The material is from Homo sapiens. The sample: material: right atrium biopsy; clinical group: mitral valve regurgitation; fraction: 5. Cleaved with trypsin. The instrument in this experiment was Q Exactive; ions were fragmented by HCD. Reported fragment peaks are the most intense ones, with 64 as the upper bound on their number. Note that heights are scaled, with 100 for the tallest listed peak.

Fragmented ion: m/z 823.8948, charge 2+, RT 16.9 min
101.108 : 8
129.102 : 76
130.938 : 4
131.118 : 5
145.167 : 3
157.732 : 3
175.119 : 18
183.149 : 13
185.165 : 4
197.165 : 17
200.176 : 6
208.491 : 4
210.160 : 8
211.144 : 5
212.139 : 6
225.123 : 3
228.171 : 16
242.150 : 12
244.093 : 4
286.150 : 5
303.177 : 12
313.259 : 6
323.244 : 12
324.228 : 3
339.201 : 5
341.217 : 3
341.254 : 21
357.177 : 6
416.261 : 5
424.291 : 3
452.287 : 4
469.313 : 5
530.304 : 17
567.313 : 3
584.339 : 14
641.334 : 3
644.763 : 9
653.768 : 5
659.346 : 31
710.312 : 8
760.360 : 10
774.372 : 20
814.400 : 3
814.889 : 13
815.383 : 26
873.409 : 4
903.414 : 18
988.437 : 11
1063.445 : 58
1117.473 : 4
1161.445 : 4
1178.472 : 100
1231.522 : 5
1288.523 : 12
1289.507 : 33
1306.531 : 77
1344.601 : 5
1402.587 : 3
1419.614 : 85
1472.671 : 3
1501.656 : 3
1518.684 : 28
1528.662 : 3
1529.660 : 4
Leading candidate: KVIQDC(cam)EDENIQR
Chance of being right: 0.99
Mass error: +1.3 ppm; Share of listed intensity explained: 82%; Cleavages seen: 12 of 12; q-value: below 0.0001; Protein: Integrin alpha-1 (ITGA1, P56199); Location: 292-304; Measured neutral mass: 1645.775 Da
Identified fragments: 1178.472 -> y9, 1419.614 -> y11, 1306.531 -> y10, 1063.445 -> y8, 1289.507 -> y10-NH3, 659.346 -> y5, 1518.684 -> y12, 815.383 -> p-NH3²⁺, 341.254 -> b3, 774.372 -> y6, 175.119 -> y1, 903.414 -> y7, 530.304 -> y4, 228.171 -> b2, 584.339 -> b5, 814.889 -> p-H2O²⁺, 1288.523 -> y10-H2O, 242.150 -> internal-IQ, 323.244 -> b3-H2O, 303.177 -> y2, 988.437 -> b8, 644.763 -> y10-H2O²⁺, 710.312 -> y11²⁺, 101.108 -> a1, 210.160 -> b2-H2O, 313.259 -> a3, 357.177 -> internal-IQD, 200.176 -> a2, 286.150 -> y2-NH3, 1344.601 -> b11, 211.144 -> b2-NH3, 1231.522 -> b10, 416.261 -> y3, 469.313 -> b4, 653.768 -> y10²⁺, 244.093 -> internal-QD, 1161.445 -> y9-NH3, 873.409 -> b7, 1117.473 -> b9, 452.287 -> b4-NH3, 324.228 -> b3-NH3, 567.313 -> b5-NH3, 641.334 -> y5-H2O, 341.217 -> internal-VIQ, 1501.656 -> y12-NH3, 1472.671 -> b12, 1402.587 -> y11-NH3